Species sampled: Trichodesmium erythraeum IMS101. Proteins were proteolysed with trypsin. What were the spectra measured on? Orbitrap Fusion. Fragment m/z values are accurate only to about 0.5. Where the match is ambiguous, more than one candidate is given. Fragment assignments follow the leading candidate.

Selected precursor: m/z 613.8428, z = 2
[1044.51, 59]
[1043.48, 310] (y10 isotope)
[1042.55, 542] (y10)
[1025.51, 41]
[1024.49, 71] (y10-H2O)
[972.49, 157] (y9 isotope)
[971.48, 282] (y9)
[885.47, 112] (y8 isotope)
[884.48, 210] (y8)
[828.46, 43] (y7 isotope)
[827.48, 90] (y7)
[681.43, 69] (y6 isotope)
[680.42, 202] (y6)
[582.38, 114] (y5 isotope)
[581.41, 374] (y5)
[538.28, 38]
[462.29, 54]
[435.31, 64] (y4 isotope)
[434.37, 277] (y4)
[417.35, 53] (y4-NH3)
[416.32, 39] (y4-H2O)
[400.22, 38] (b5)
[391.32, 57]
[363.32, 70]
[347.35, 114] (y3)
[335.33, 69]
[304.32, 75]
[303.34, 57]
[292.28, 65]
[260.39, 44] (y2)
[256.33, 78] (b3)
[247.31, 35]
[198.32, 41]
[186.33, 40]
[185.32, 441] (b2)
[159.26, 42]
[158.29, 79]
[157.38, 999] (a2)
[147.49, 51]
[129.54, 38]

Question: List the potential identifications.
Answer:
  AIASGFVFSSLK: 0.99

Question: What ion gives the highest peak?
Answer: The annotation at m/z 157.38 is a2, which stands for the first 2 residues (AI), charge 1+, minus CO.